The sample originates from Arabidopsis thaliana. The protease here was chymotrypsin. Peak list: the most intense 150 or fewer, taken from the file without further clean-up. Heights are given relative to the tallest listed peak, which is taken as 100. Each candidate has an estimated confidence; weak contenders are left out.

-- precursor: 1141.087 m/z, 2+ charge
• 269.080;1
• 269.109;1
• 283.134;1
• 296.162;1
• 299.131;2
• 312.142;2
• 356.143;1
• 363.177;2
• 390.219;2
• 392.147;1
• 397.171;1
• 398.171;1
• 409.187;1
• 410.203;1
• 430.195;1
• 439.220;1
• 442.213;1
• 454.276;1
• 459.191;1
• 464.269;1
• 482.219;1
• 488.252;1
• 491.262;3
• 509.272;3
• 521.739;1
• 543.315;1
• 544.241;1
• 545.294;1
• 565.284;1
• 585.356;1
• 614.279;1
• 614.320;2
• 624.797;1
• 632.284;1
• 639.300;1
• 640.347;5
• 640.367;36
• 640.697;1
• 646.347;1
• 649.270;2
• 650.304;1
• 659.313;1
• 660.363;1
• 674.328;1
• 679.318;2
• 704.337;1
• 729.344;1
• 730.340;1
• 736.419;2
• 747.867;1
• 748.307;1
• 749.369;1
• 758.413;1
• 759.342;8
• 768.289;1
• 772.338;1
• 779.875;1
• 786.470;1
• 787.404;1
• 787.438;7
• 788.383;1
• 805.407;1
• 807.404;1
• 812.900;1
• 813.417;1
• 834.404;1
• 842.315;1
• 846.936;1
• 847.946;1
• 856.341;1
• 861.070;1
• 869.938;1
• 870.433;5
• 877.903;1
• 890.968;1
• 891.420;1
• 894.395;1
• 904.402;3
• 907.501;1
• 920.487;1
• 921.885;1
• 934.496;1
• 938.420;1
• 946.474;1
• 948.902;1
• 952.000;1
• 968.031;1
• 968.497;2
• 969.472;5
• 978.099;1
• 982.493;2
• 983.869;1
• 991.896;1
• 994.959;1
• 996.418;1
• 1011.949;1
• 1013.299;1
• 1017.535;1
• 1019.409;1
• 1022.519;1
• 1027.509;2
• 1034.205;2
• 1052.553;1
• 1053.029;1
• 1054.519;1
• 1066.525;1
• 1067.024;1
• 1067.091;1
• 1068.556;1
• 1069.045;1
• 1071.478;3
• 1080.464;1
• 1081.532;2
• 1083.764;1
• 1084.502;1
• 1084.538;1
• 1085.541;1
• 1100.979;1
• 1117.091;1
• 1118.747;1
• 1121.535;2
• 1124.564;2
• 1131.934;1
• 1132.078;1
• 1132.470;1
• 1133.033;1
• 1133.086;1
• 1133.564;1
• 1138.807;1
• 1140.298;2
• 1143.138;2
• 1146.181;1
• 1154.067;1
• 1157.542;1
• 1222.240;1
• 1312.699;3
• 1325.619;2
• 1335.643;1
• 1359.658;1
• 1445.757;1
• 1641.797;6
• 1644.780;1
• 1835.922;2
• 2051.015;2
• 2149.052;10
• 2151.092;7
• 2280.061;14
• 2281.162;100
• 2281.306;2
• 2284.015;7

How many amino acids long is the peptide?
Length: 20 residues.

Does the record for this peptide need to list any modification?
Modifications to report: none.

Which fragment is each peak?
b2	269.11
internal-PPT	296.16
internal-HQP	363.18
b3	397.17
internal-PPQS	410.20
internal-PPQSV	509.27
y5	543.32
y6	640.37
b13++	747.87
b6	759.34
y7	787.44
b14-NH3++	812.90
b15++	869.94
y17-NH3++	934.50
b8	969.47
b17++	982.49
y9	1017.54
b9	1066.53
parent-H2O++	1132.08
y12	1312.70
b14	1641.80
b16	1835.92
b18	2051.02
parent	2281.16

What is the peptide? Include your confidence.
MHQPHQPLPPTVMFPPQSVL
Reliability: secure, 99%

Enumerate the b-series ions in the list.
b2, b3, b6, b8, b9, b13, b14, b15, b16, b17 and b18.

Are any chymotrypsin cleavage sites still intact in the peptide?
None.

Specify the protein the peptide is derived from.
Beta-casein (CSN2, P02666, Bos taurus), residues 159 to 178.

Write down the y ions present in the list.
y5, y6, y7, y9 and y12.